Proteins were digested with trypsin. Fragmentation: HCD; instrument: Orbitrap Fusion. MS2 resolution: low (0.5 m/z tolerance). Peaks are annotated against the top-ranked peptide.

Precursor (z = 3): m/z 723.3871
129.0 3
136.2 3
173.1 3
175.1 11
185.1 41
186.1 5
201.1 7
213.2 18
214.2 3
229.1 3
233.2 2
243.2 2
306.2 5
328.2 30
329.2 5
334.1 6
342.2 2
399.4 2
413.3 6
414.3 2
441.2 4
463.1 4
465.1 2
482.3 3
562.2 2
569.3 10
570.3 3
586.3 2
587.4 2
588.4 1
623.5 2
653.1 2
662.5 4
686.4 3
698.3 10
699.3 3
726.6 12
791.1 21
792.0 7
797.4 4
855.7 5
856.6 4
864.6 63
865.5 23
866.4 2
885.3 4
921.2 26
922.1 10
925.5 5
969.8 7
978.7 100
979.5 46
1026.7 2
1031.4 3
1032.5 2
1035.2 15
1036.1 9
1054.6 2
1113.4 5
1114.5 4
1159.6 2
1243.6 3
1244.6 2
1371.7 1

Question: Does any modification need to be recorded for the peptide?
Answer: None.

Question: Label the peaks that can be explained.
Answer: 175.1: y1 +R, 482.3: y4 +GLH, 569.3: y5 +S, 698.3: y6 +E, 797.4: y7 +V, 925.5: y8 +Q, 463.1: y8²⁺, 1054.6: y9 +E, 662.5: y11²⁺ +RL, 726.6: y12²⁺ +Q, 791.1: y13²⁺ +E, 864.6: y14²⁺ +F, 921.2: y15²⁺ +I, 978.7: y16²⁺ +D, 1035.2: y17²⁺ +L, 213.2: b2 +VL, 328.2: b3 +D, 441.2: b4 +I, 1243.6: b10, 1371.7: b11 +Q, 686.4: b11²⁺, 185.1: a2, 413.3: a4, 1244.6: b10 isotope

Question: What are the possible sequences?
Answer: VLDIFEQRLEQVESGLHR
How sure: 0.99

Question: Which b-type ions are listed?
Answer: b2, b3, b4, b10 and b11.

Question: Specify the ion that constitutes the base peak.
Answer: The m/z 978.7 peak is y16²⁺, meaning the last 16 residues (DIFEQRLEQVESGLHR), charge 2+.